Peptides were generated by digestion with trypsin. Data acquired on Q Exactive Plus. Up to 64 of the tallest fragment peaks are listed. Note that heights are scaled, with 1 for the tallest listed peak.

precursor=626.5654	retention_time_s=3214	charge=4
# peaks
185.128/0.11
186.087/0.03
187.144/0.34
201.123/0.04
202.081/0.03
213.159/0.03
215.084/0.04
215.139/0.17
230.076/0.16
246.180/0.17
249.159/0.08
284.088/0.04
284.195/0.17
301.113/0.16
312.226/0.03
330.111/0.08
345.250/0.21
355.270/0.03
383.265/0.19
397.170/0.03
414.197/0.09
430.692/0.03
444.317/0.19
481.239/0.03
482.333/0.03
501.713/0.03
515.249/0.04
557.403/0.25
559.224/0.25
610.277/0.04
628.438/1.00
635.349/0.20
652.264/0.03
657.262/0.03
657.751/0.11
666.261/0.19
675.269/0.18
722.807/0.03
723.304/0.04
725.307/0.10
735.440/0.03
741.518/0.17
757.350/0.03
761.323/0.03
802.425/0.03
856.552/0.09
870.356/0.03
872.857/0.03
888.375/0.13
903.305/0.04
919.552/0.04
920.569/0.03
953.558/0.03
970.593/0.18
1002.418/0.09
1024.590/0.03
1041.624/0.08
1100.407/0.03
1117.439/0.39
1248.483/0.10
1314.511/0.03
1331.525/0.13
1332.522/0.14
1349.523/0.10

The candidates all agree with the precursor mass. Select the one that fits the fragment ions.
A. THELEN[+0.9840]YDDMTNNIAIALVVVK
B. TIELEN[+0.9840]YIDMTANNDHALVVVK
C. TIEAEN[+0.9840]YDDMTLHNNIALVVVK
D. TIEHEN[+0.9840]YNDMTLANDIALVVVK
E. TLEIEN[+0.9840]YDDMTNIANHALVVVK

D, namely TIEHEN[+0.9840]YNDMTLANDIALVVVK. Totals of matched b and y ions: 10 for A, 6 for B, 7 for C, 21 for D and 6 for E.

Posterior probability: 99%
Assignments: y6 628.438, b9 1117.439, a2 187.144, b9^2 559.224, y5 557.403, y3 345.250, y4 444.317, b11-H2O^2 666.261, int. ALVV 383.265, b11^2 675.269, y9 970.593, b2 215.139, y7 741.518, y2 246.180, int. ALV 284.195, int. ND 230.076, int. AND 301.113, b11-NH3 1332.522, b7 888.375, b11-H2O 1331.525, int. LA 185.128, b11 1349.523, b6 725.307, b10 1248.483, y8 856.552, int. LAND 414.197, b8 1002.418, y10 1041.624, b12-NH3^2 723.304, b5 610.277, b9-NH3 1100.407, int. LV 213.159, y10-NH3 1024.590, b12-H2O^2 722.807, y9-NH3 953.558, int. AN 186.087, int. LVV 312.226, b8^2 501.713, b15-H2O^2 872.857, b4 481.239, b7-H2O 870.356, int. ND-CO 202.081